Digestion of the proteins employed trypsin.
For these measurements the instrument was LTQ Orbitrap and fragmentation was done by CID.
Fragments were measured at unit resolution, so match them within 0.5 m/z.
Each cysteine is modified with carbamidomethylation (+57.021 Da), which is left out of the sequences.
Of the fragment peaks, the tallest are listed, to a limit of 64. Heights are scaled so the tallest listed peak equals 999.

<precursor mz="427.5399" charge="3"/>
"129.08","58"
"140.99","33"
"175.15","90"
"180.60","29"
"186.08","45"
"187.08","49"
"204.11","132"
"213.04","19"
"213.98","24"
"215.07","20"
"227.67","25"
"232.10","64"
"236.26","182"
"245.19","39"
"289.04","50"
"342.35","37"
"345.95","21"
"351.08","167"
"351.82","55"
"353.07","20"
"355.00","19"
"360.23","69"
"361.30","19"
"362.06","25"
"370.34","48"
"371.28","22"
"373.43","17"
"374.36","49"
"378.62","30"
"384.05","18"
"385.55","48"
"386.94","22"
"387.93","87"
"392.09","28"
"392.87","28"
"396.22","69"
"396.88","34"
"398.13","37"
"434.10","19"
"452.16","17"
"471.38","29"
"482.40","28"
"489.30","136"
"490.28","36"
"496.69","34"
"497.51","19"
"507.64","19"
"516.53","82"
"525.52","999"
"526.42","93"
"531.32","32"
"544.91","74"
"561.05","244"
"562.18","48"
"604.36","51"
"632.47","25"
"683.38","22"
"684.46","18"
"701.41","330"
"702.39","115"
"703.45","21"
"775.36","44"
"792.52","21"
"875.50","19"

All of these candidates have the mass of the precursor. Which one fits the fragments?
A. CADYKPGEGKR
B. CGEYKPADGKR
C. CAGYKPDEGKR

Answer: C

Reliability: near certain, 99%
What each peak is:
m/z 525.52: y(9)++
m/z 701.41: y(6)+
m/z 561.05: y(10)++
m/z 351.08: y(6)++
m/z 489.30: y(4)+
m/z 204.11: a(2)+
m/z 702.39: y(6)+ iso1
m/z 175.15: y(1)+
m/z 387.93: b(7)-H2O++
m/z 516.53: y(9)-H2O++
m/z 360.23: y(3)+
m/z 232.10: b(2)+
m/z 604.36: y(5)+
m/z 289.04: b(3)+
m/z 775.36: b(7)-NH3+
m/z 245.19: y(4)++
m/z 490.28: y(4)+ iso1
m/z 396.88: b(7)++
m/z 471.38: y(4)-H2O+
m/z 180.60: y(3)++
m/z 683.38: y(6)-H2O+
m/z 361.30: y(3)+ iso1
m/z 452.16: b(4)+